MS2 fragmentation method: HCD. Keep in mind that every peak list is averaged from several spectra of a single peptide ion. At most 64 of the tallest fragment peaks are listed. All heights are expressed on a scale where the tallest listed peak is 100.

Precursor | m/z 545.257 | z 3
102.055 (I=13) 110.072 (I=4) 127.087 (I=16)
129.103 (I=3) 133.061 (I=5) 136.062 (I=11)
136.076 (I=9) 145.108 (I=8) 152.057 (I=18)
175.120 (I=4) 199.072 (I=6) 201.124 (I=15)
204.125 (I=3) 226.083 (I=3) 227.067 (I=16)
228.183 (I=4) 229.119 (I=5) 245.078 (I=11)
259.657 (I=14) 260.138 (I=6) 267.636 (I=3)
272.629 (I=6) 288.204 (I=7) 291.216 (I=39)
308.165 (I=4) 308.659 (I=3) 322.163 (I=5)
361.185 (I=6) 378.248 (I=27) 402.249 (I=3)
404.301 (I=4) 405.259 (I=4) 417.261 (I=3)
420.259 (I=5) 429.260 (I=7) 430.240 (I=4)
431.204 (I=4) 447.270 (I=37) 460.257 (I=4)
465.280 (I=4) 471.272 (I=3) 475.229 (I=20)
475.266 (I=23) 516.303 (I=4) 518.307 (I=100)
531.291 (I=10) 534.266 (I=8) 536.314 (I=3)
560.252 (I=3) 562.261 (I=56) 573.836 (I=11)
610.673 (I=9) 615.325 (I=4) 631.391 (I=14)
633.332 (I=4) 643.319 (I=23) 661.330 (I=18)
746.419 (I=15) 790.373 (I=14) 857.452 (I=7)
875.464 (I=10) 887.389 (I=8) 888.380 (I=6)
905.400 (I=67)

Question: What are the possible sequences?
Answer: [iTRAQ4plex]-DTNSVEDIAS[Phospho]SK[iTRAQ4plex]
Assignment confidence: 95%

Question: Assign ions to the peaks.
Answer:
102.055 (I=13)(imm(E)) 110.072 (I=4)(?) 127.087 (I=16)(?)
129.103 (I=3)(?) 133.061 (I=5)(?) 136.062 (I=11)(?)
136.076 (I=9)(?) 145.108 (I=8)(whole tag) 152.057 (I=18)(?)
175.120 (I=4)(?) 199.072 (I=6)(?) 201.124 (I=15)(int VE-28)
204.125 (I=3)(?) 226.083 (I=3)(?) 227.067 (I=16)(int ED-18)
228.183 (I=4)(?) 229.119 (I=5)(int VE) 245.078 (I=11)(int ED)
259.657 (I=14)(y4-98^2+) 260.138 (I=6)(b1) 267.636 (I=3)(?)
272.629 (I=6)(?) 288.204 (I=7)(?) 291.216 (I=39)(y1)
308.165 (I=4)(?) 308.659 (I=3)(?) 322.163 (I=5)(?)
361.185 (I=6)(b2) 378.248 (I=27)(y2) 402.249 (I=3)(?)
404.301 (I=4)(?) 405.259 (I=4)(?) 417.261 (I=3)(?)
420.259 (I=5)(?) 429.260 (I=7)(?) 430.240 (I=4)(?)
431.204 (I=4)(?) 447.270 (I=37)(y3-98) 460.257 (I=4)(?)
465.280 (I=4)(?) 471.272 (I=3)(?) 475.229 (I=20)(b3)
475.266 (I=23)(?) 516.303 (I=4)(?) 518.307 (I=100)(y4-98)
531.291 (I=10)(?) 534.266 (I=8)(a4) 536.314 (I=3)(?)
560.252 (I=3)(?) 562.261 (I=56)(b4) 573.836 (I=11)(?)
610.673 (I=9)(?) 615.325 (I=4)(?) 631.391 (I=14)(y5-98)
633.332 (I=4)(a5) 643.319 (I=23)(b5-18) 661.330 (I=18)(b5)
746.419 (I=15)(y6-98) 790.373 (I=14)(b6) 857.452 (I=7)(?)
875.464 (I=10)(y7-98) 887.389 (I=8)(b7-18) 888.380 (I=6)(b7-17)
905.400 (I=67)(b7)